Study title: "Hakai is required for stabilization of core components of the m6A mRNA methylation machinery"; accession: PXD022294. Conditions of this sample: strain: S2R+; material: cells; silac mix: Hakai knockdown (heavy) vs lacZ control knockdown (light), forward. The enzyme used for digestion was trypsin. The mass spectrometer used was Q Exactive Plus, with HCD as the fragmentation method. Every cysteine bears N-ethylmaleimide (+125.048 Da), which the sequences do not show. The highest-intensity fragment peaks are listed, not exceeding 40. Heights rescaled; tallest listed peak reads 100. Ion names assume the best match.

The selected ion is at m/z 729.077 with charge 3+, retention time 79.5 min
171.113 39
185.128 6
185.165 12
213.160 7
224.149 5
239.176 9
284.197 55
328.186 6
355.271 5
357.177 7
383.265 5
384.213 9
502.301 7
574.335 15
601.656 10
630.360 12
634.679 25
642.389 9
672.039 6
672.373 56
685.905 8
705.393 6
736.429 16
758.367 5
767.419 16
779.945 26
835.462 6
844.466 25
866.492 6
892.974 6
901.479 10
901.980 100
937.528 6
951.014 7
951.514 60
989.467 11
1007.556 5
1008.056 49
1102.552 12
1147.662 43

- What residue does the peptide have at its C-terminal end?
  That is arginine (R).

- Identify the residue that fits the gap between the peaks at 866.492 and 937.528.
  The interval measures 71.036 and matches alanine (A), residue mass 71.037.

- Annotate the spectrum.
  y1+ +R[Label:13C(6)15N(4)] 185.128, y4+ +AFV 502.301, y5+ +Q 630.360, y6+ +H 767.419, y6++ 384.213, y7+ +V 866.492, y8+ +A 937.528, y10+ +PL 1147.662, y10++ 574.335, y11++ +K[Label:13C(6)15N(2)] 642.389, y12++ +S 685.905, y13++ +T 736.429, y14++ +S 779.945, y15++ +E 844.466, y16++ +D 901.980, y17+++ +V 634.679, y18++ +L 1008.056, y18+++ 672.373, y19+++ +V 705.393, b2+ +AV 171.113, b3+ +L 284.197, b4+ +V 383.265, b18++ 951.514, y15-H2O++ 835.462, y16-H2O++ 892.974, a4+ 355.271, int. VL-CO 185.165, int. VL 213.160, int. SK[Label:13C(6)15N(2)] 224.149, int. LVD 328.186

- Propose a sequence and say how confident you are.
  AVLVDESTSK[Label:13C(6)15N(2)]PLAVHQAFVR[Label:13C(6)15N(4)]
Reliability: high